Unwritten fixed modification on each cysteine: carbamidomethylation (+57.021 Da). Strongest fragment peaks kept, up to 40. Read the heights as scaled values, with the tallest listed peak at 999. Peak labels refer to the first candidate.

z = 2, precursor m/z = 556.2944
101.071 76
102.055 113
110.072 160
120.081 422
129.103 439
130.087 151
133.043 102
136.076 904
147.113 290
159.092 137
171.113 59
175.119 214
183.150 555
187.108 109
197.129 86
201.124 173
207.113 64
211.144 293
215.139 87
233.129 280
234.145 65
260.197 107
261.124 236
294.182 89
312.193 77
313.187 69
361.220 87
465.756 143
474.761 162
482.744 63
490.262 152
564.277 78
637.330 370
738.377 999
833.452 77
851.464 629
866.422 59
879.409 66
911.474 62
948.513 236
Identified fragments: Imm-E 102.055; Imm-F 120.081; Imm-Y 136.076; y1 175.119; int. PL-28 183.150; int. VS 187.108; int. LT-18 197.129; int. PL 211.144; int. LT 215.139; a2 233.129; b2 261.124; int. PLT-18 294.182; int. PLT 312.193; y3 361.220; y8-18^2+ 465.756; y8^2+ 474.761; y4 490.262; y5 637.330; y6 738.377; y7-18 833.452; y7 851.464; y8 948.513
Assignment: YPLTFEVSR
Confidence: 0.99
Chemical formula: C52H78N12O15; Monoisotopic mass: 1110.5710 Da; Error: +3.0 ppm; Cleavages seen: 7 of 8; Protein match: Hemocytin-like (LOC116295340, A0A6P8I2A7); Peptide ends: one end was not made by the enzyme

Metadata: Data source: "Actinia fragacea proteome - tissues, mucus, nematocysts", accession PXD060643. Organism of origin: Actinia fragacea. Sample conditions: extract: SDT buffer protein extract, trypsin digest. For digestion, trypsin was used. The fragmentation method was HCD, and the measurements were made on Q Exactive HF.